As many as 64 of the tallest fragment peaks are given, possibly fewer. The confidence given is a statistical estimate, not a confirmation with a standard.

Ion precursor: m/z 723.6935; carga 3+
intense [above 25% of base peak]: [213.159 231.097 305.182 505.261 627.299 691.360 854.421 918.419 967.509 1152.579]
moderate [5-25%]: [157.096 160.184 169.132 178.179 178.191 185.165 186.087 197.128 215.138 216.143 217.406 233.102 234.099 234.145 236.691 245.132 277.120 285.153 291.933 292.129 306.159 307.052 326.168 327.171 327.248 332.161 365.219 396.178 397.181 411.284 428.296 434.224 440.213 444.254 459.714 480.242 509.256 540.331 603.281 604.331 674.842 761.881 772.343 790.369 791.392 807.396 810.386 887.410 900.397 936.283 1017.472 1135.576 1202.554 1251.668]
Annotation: 157.096 -> int VG; 169.132 -> a2; 186.087 -> int GQ; 197.128 -> b2; 234.145 -> y2; 285.153 -> int QVG; 292.129 -> int YQ; 305.182 -> y3; 365.219 -> b4-H2O; 434.224 -> y4; 480.242 -> b5-H2O; 505.261 -> y5; 604.331 -> y6; 627.299 -> b6; 691.360 -> y7; 772.343 -> b7-H2O; 790.369 -> b7; 854.421 -> y8; 900.397 -> b8-H2O; 918.419 -> b8; 967.509 -> y9; 1017.472 -> b9; 1135.576 -> y11-NH3; 1152.579 -> y11; 1202.554 -> b11; 1251.668 -> y12
First choice: PVSVDEYQVGQLYSVAEASK, confident
PTMs: none
Theoretical neutral mass: 2168.0637 Da
Error: -2.3 ppm
Cleavages seen: 13 of 19
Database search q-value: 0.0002
Protein: Phosphatidylinositol transfer protein alpha isoform (PITPNA, Q00169)
Position in protein: 12-31
Termini: one end was not made by the enzyme
Order not shown by the fragments: P1-V2, S3-E6, G10-Q11, S19-K20

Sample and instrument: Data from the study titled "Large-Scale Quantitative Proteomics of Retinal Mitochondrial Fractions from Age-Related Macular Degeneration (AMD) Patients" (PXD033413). The sample was prepared from Homo sapiens. Sample conditions: material: retinal pigment epithelium, organelle-enriched fraction; clinical group: early AMD (Minnesota Grading System stage 2). Digestion protease: trypsin. The instrument was Orbitrap Fusion Lumos.